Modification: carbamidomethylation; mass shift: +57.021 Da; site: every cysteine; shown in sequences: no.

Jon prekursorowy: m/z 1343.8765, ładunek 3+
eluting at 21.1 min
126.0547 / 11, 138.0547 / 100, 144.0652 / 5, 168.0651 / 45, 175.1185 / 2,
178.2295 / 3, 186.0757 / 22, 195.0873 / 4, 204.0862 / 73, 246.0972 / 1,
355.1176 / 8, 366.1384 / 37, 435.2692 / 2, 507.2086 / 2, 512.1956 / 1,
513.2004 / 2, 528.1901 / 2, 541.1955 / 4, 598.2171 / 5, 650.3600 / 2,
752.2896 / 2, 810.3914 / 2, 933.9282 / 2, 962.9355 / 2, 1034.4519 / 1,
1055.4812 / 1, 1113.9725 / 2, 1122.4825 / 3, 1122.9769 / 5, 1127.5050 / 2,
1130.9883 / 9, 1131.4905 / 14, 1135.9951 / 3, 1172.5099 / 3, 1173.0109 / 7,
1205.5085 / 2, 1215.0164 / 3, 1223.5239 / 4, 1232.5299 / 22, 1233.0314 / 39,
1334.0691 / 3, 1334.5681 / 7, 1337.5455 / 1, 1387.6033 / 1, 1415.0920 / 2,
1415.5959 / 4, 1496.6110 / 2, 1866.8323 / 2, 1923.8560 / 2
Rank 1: GHCWGPGPTQCVN(+1768.64)CSQFLR [highly likely, 90%]
PTMs: an N-glycan of composition HexNAc4Hex5Fuc1 on N13
Formula: C163H253N35O77S3
Calculated mass: 4028.6120 Da
Precursor mass error: -1.1 ppm
Matched intensity: 87%
Cleavages seen: 10 of 18
From protein: Receptor tyrosine-protein kinase erbB-2 (ERBB2, P04626)
Protein's organism: Homo sapiens
Neutral mass: 4028.608 Da
Residues whose order the peaks leave open: G1-H2, P6-G7, P8-V12, S15-Q16, F17-L18
Peak annotations:
ion	m/z
oxonium HexNAc fragment	138.05
oxonium HexNAc fragment	144.07
oxonium HexNAc-2H2O	168.07
y1	175.12
oxonium HexNAc-H2O	186.08
b2	195.09
oxonium HexNAc	204.09
b3	355.12
oxonium HexHexNAc	366.14
y3	435.27
oxonium HexHexNAcFuc	512.20
a4	513.20
oxonium Hex2HexNAc	528.19
b4	541.20
b5	598.22
y5	650.36
b7	752.29
y6	810.39
Y0^2	1130.99
Y0^2 13C	1131.49
Y1^2	1232.53
Y1^2 13C	1233.03
Y2^2	1334.07
Y2^2 13C	1334.57
b12	1337.55
Y3^2	1415.09
Y3^2 13C	1415.60

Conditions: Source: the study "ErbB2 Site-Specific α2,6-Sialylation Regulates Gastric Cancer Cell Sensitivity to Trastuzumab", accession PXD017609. Sampled organism(s): Homo sapiens. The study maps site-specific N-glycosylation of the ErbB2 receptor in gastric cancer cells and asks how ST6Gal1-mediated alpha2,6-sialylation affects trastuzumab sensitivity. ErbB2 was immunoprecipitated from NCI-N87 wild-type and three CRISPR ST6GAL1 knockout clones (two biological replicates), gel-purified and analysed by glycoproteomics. Digestion of the proteins employed trypsin. Mass spectrometer: Orbitrap Fusion. Fragmentation method: HCD.